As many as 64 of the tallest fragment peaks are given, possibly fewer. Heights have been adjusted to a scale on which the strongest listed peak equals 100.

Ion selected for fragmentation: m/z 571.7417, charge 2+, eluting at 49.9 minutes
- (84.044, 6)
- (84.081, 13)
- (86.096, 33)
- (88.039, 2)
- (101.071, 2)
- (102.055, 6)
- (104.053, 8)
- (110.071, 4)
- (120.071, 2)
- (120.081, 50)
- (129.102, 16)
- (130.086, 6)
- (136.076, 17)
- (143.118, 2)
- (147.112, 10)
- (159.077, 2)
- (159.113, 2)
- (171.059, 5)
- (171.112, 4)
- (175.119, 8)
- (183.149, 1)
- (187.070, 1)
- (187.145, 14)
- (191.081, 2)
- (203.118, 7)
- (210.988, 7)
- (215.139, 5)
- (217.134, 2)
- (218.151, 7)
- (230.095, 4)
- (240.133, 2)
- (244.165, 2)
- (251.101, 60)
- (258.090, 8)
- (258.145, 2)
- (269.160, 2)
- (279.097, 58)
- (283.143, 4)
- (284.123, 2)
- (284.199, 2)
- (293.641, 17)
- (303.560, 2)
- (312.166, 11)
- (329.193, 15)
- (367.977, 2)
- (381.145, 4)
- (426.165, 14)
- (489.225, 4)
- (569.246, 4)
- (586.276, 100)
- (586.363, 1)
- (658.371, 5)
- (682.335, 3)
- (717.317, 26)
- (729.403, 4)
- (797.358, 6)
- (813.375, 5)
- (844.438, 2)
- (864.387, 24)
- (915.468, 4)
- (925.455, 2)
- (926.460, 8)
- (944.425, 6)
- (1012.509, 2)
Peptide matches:
#1 DYFMPC[Carbamidomethyl]PGR (confidence 0.99)
Chemical formula: C50H71N13O14S2 | Monoisotopic mass: 1141.4685 Da | Error: +0.3 ppm | Intensity explained: 65% | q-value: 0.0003 | Protein: Hemopexin (HPX, P02790) | Protein positions: 226-234 | Measured neutral mass: 1141.469 Da | Order taken from the database: D1-Y2, P7-G8
Marked peaks:
175.119	y1
329.193	y3
489.225	y4
586.276	y5
293.641	y5++
717.317	y6
864.387	y7
279.097	b2
426.165	b3
312.166	y3-NH3
569.246	y5-NH3
88.039	a1
251.101	a2
230.095	int PC[Carbamidomethyl]-CO
258.090	int PC[Carbamidomethyl]
104.053	immonium M
120.081	immonium F
136.076	immonium Y

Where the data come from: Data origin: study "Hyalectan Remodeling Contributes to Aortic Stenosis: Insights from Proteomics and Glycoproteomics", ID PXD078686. Taxonomy: Homo sapiens. Sample details: material: aortic valve leaflet; extract: 4 M guanidine hydrochloride extract (core matrisome), deglycosylated. Digestion of the proteins employed trypsin. The measurements used Q Exactive HF as the mass spectrometer and HCD for fragmentation.